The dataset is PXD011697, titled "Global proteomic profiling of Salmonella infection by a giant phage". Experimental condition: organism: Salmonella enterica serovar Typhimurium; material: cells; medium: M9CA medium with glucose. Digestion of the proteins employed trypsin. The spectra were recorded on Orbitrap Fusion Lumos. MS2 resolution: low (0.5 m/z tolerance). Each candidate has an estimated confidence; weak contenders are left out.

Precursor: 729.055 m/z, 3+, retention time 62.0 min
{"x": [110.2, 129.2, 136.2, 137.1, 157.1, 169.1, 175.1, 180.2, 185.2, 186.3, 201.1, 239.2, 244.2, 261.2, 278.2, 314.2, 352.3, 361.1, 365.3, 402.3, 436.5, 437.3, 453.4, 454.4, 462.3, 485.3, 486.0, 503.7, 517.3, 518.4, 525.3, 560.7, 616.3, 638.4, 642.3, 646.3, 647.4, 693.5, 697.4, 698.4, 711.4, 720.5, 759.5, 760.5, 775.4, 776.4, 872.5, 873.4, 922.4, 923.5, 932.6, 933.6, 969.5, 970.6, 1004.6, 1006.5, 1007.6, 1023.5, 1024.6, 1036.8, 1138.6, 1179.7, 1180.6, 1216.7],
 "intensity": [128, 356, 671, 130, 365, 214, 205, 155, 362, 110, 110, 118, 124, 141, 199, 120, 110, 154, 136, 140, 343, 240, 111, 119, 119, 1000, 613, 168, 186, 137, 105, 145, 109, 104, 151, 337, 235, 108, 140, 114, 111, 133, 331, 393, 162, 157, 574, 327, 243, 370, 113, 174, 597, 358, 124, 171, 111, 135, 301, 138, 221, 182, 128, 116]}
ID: IAEQNVIHTPLPPGQQWTR [99%]
Molecular formula: C98H153N29O28
Monoisotopic mass: 2184.1440 Da
Intensity explained: 36%
Cleavages seen: 9 of 18
Stretches of unproven order: Q4-H8, P10-L11, G14-Q16, W17-T18
Labelled peaks: 175.1 is y1 | 462.3 is y3 | 775.4 is y6 | 969.5 is y8 | 485.3 is y8^2 | 1179.7 is y10 | 1036.8 is y18^2 | 185.2 is b2 | 314.2 is b3 | 453.4 is b8^2 | 1006.5 is b9 | 503.7 is b9^2 | 1216.7 is b11 | 638.4 is b6-NH3 | 157.1 is a2 or y1-H2O | 872.5 is y7 or y15^2 | 110.2 is immonium H | 970.6 is y8 13C | 1007.6 is b9 13C | 1180.6 is y10 13C